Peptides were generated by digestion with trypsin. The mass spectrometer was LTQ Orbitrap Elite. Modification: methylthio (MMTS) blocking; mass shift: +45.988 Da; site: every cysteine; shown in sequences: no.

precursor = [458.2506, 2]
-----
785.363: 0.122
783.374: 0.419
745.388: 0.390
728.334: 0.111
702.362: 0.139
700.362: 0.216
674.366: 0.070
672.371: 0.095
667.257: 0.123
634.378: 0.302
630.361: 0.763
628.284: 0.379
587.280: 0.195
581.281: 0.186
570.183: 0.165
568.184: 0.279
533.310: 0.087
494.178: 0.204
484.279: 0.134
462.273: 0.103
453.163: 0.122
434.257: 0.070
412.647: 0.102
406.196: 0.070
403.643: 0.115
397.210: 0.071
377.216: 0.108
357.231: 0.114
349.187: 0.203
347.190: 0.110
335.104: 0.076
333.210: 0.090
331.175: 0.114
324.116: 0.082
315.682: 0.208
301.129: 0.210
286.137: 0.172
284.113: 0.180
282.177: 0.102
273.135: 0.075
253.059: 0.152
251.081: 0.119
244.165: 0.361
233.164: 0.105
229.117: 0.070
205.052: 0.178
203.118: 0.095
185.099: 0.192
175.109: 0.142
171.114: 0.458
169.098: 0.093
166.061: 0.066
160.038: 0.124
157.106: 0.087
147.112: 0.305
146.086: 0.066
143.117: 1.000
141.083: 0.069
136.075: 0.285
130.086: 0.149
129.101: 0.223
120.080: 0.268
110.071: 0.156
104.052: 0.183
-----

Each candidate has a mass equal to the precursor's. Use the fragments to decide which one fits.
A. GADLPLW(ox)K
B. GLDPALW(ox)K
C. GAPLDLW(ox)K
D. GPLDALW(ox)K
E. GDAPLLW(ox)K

Final answer: B, GLDPALW(ox)K.

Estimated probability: 90%
Assignments:
y1: 147.112
y2: 349.187
y3: 462.273
y4: 533.310
y5: 630.361
y5^2: 315.682
y6: 745.388
b2: 171.114
b3: 286.137
y1-H2O: 129.101
y1-NH3: 130.086
y2-H2O: 331.175
a2: 143.117
int. LDPA: 397.210